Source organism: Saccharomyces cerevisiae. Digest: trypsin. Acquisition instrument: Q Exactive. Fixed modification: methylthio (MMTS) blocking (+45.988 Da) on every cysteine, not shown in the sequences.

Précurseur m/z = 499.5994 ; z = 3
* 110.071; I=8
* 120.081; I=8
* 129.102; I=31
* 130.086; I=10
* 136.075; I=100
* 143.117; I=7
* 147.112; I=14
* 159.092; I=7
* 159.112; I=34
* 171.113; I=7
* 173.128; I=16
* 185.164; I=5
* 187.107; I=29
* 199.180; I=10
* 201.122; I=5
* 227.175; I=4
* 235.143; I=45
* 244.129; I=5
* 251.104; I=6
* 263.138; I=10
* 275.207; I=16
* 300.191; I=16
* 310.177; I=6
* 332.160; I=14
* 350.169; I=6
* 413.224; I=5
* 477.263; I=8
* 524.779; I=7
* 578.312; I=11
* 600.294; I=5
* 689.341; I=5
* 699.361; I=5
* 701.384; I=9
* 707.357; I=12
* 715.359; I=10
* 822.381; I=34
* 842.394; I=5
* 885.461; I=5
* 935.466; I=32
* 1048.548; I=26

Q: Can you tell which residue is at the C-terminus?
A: The residue is lysine (K).

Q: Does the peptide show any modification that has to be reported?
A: No.

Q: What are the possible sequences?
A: VYSVLLDETSDKK (0.99)

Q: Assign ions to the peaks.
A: 129.102 -> y_1-H2O; 130.086 -> y_1-NH3; 136.075 -> imm(Y); 147.112 -> y_1; 187.107 -> y_3-NH3++; 199.180 -> internal LL-CO; 227.175 -> internal LL; 235.143 -> a_2; 244.129 -> internal DK; 251.104 -> internal YS; 263.138 -> b_2; 275.207 -> y_2; 300.191 -> internal SVL; 332.160 -> b_3-H2O; 350.169 -> b_3; 477.263 -> y_4; 524.779 -> y_9++; 578.312 -> y_5; 689.341 -> y_6-H2O; 699.361 -> y_12++; 707.357 -> y_6; 822.381 -> y_7; 935.466 -> y_8; 1048.548 -> y_9